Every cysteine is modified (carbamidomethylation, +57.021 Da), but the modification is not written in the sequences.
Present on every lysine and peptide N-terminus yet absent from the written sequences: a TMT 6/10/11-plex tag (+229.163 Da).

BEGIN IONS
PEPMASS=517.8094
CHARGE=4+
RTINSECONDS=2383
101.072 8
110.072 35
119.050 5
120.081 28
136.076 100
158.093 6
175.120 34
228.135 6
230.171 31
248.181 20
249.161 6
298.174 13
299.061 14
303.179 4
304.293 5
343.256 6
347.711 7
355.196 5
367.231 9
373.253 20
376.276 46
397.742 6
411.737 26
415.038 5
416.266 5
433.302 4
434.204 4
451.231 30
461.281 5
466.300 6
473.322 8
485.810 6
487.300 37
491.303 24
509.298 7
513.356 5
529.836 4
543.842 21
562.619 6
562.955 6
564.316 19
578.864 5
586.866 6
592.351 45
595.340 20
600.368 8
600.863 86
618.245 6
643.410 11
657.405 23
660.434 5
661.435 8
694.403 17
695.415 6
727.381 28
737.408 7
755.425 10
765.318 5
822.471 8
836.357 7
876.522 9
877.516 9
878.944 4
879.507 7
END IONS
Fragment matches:
y1 376.28
y2 491.30
y3 592.35
b3²⁺ 373.25
b5²⁺ 487.30
b6²⁺ 543.84
b7²⁺ 600.86
b8²⁺ 657.41
y4-H2O 737.41
IN internal 228.14
imm Y 136.08
cleaved tag 230.17
Top hit: TGKPMINLYTDK (0.99)
Calculated mass: 2067.2007 Da; Intensity explained: 45%; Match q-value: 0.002; Source protein: TATA-box binding protein associated factor 15 (Taf15, B2RYG5); Protein's organism: Rattus norvegicus; Order not fixed by the main ion series: T1-K3, P4-M5
Probably co-isolated: HVEVQVFGDHHGNAVYLFER/5 at m/z 517.27, with y1 175.12, y3 451.23, b2 466.30, y4 564.32, b3 595.34, y5 727.38, b5 822.47

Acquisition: Sample: Rattus norvegicus. Sample conditions: material: adenohypophysis; multiplexed conditions: negative control and GnRH (gonadorelin) treated. The digesting enzyme was trypsin. Which instrument and fragmentation? Q Exactive HF and HCD.